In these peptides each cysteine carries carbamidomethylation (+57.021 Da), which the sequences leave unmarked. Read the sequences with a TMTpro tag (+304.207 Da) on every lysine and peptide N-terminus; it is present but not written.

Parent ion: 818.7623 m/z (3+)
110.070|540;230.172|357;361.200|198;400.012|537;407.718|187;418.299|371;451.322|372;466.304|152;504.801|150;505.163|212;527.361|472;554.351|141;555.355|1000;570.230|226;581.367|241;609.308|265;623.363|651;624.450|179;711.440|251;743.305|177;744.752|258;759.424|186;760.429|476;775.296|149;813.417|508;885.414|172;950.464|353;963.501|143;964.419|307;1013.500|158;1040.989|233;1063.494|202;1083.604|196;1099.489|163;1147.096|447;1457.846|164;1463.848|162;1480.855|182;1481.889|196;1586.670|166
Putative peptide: LHIPWGDNSNQQHGDK [very likely]
Modifications: only the fixed ones
Error: -1.9 ppm
Protein: Guanine nucleotide-binding protein subunit alpha-13 (GNA13, Q14344)
Position in protein: 106-121
Order not shown by the fragments: I3-G6, D7-N8, S9-Q12, G14-D15
Fragment matches: 555.355 b2, 623.363 y3, 110.070 H immonium, 760.429 y4, 527.361 a2, 451.322 y1, 418.299 b1, 950.464 y14^2, 609.308 y8^2, 570.230 internal-PWGDN, 885.414 y13-17^2, 504.801 b6^2

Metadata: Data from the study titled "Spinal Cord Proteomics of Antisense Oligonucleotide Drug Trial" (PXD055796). Organism of origin: Homo sapiens. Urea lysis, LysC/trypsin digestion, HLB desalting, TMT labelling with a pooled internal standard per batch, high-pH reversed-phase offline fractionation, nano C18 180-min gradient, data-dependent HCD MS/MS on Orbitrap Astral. Sample details: run type: fraction series; material: spinal cord tissue; extract: high-pH reversed-phase peptide fraction; fraction: 05. The proteins were cleaved with trypsin. Peptides were fragmented with HCD and the spectra were recorded on Orbitrap Astral.